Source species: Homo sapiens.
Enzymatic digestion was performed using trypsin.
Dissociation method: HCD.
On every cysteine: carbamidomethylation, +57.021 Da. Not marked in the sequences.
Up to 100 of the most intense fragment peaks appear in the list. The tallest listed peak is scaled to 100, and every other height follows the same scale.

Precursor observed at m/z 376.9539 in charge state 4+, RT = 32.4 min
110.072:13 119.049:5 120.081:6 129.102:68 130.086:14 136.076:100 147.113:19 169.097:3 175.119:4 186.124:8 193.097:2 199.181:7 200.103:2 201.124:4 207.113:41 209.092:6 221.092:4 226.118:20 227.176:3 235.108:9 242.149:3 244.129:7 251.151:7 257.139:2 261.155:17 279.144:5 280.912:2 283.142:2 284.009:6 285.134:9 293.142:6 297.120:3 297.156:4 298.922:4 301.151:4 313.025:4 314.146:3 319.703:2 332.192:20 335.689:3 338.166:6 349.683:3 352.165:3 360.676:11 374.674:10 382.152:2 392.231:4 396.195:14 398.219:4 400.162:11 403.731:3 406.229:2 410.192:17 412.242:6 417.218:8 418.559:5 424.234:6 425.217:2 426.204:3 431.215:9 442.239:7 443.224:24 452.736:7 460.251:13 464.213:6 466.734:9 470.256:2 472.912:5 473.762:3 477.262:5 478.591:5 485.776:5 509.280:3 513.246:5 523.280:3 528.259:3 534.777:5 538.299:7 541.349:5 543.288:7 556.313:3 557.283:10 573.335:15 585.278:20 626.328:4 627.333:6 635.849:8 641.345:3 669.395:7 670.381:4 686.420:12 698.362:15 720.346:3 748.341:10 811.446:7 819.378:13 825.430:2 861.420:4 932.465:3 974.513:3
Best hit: AYGKDFHLIQANK
ID confidence: 99%
Modifications: none | Monoisotopic mass: 1503.7834 Da | Matched intensity: 67% | Protein match: Mesoderm induction early response protein 1 (MIER1, Q8N108) | Residues: 302-314 | Taxon: Homo sapiens | Precursor neutral mass: 1503.786 Da | Order taken from the database: G3-K4
Peak assignments: y1+ = 147.113, y2+ = 261.155, y3+ = 332.192, y4+ = 460.251, y5+ = 573.335, y6+ = 686.420, y7++ = 412.242, y8++ = 485.776, y9++ = 543.288, y11++ = 635.849, y11+++ = 424.234, y12+++ = 478.591, b2+ = 235.108, b7+ = 819.378, b7++ = 410.192, b8+ = 932.465, b8++ = 466.734, b9++ = 523.280, y1-H2O+ = 129.102, y1-NH3+ = 130.086, y2-NH3+ = 244.129, y4-H2O+ = 442.239, y4-NH3+ = 443.224, y5-NH3+ = 556.313, y6-NH3+ = 669.395, y7-NH3++ = 403.731, y8-NH3++ = 477.262, y9-NH3++ = 534.777, y11-NH3++ = 627.333, a2+ = 207.113, GK internal = 186.124, YG-CO internal = 193.097, LI-CO internal = 199.181, QA internal = 200.103, YG internal = 221.092, LI internal = 227.176, IQ internal = 242.149, HL internal = 251.151, FH-CO internal = 257.139, FH internal = 285.134, GKD internal = 301.151, QAN internal = 314.146, FHL internal = 398.219, DFH internal = 400.162, YGKD internal = 464.213, DFHL internal = 513.246, KDFH internal = 528.259, imm. H = 110.072, imm. F = 120.081, imm. Y = 136.076